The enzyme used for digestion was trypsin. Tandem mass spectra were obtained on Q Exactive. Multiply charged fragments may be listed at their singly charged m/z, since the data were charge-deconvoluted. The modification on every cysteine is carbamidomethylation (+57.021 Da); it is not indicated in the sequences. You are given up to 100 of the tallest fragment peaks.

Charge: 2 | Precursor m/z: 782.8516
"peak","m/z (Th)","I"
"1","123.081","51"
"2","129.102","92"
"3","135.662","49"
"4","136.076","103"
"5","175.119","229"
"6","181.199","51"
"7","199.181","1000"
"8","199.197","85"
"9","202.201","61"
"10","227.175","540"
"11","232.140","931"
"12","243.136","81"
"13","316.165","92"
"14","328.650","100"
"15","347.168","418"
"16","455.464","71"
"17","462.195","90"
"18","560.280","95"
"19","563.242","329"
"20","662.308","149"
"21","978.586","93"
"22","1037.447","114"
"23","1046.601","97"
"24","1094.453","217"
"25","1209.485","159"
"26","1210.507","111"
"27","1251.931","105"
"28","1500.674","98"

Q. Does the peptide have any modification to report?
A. Yes. Modification(s): deamidation on N12.

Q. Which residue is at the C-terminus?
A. Arginine, i.e. R.

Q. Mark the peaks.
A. 175.119 = y1 | 232.140 = y2 | 347.168 = y3 | 462.195 = y4 | 563.242 = y5 | 662.308 = y6 | 1094.453 = y10 | 1209.485 = y11 | 227.175 = b2 | 199.181 = a2 | 243.136 = LE internal

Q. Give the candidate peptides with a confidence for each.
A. LLEDGSCQVTDN(deam)GR, high, 99%

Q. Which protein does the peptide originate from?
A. DNA gyrase subunit B (SEB0035, Q8GIT7), residues 62 to 75 (shared; other genes: 1).

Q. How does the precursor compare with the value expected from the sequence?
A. By calculation the m/z is 782.8490, which means an error of +3.3 ppm.